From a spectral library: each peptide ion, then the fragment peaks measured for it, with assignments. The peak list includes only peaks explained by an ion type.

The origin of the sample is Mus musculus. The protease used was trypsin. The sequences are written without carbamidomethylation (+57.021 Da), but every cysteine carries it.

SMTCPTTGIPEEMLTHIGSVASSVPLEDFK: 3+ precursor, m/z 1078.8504
mz 110.072 intensity 9 <Imm-H>; mz 120.081 intensity 16 <Imm-F>; mz 129.102 intensity 12 <y1-H2O>; mz 133.043 intensity 19 <Imm-C(cam)>; mz 147.113 intensity 8 <y1>; mz 183.149 intensity 10 <internal IP-CO>;
mz 191.085 intensity 27 <a2>; mz 199.108 intensity 7 <internal PT>; mz 211.144 intensity 8 <internal IP>; mz 219.080 intensity 42 <b2>; mz 234.091 intensity 9 <internal TC-CO>; mz 262.086 intensity 24 <internal TC>;
mz 294.181 intensity 24 <y2>; mz 320.126 intensity 27 <b3>; mz 357.178 intensity 20 <internal PTTG>; mz 409.209 intensity 12 <y3>; mz 455.213 intensity 21 <internal PLED>; mz 462.147 intensity 19 <b4-H2O>;
mz 470.260 intensity 20 <internal PTTGI>; mz 480.157 intensity 8 <b4>; mz 538.252 intensity 8 <y4>; mz 748.387 intensity 100 <y6>; mz 847.460 intensity 7 <y7>; mz 931.396 intensity 8 <b9-H2O>;
mz 1021.518 intensity 12 <y9>; mz 1092.555 intensity 18 <y10>; mz 1134.571 intensity 7 <y21-H2O 2+>; mz 1143.575 intensity 64 <y21 2+>; mz 1228.625 intensity 16 <y23 2+>; mz 1279.145 intensity 9 <y24 2+>;
mz 1335.679 intensity 34 <y13>; mz 1378.195 intensity 38 <y26 2+>; mz 1448.765 intensity 10 <y14>; mz 1585.833 intensity 9 <y15>
Certainty: 99%

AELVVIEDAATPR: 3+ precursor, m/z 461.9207
mz 102.055 intensity 55 <Imm-E>; mz 159.076 intensity 18 <internal DA-CO>; mz 173.092 intensity 55 <a2>; mz 175.120 intensity 49 <y1>; mz 185.165 intensity 56 <internal LV-CO>; mz 187.071 intensity 12 <internal DA>;
mz 201.087 intensity 69 <b2>; mz 213.160 intensity 47 <internal LV>; mz 215.138 intensity 12 <internal EL-CO>; mz 243.133 intensity 21 <internal EL>; mz 255.145 intensity 44 <y2-NH3>; mz 272.172 intensity 59 <y2>;
mz 312.227 intensity 19 <internal LVV>; mz 314.171 intensity 85 <b3>; mz 358.161 intensity 15 <internal IED>; mz 373.219 intensity 62 <y3>; mz 385.244 intensity 26 <a4>; mz 413.239 intensity 91 <b4>;
mz 426.247 intensity 31 <y4-H2O>; mz 444.256 intensity 100 <y4>; mz 512.308 intensity 43 <b5>; mz 515.294 intensity 77 <y5>; mz 625.389 intensity 12 <b6>; mz 630.319 intensity 97 <y6>;
mz 741.354 intensity 34 <y7-H2O>; mz 759.361 intensity 59 <y7>; mz 872.449 intensity 18 <y8>
Certainty: 99%

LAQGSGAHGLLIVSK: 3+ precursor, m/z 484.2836
mz 101.071 intensity 38 <Imm-Q>; mz 110.071 intensity 81 <Imm-H>; mz 129.102 intensity 100 <y1-H2O>; mz 130.086 intensity 31 <y1-NH3>; mz 147.113 intensity 48 <y1>; mz 157.133 intensity 85 <a2>;
mz 185.129 intensity 52 <b2>; mz 216.134 intensity 18 <y2-H2O>; mz 234.145 intensity 89 <y2>; mz 333.213 intensity 37 <y3>; mz 433.776 intensity 17 <y8 2+>; mz 569.831 intensity 49 <y12 2+>;
mz 624.860 intensity 21 <y13-H2O 2+>; mz 625.348 intensity 46 <y13-NH3 2+>; mz 669.384 intensity 25 <y14 2+>; mz 729.492 intensity 32 <y7>; mz 866.544 intensity 21 <y8>; mz 1138.651 intensity 15 <y12>
Certainty: 99%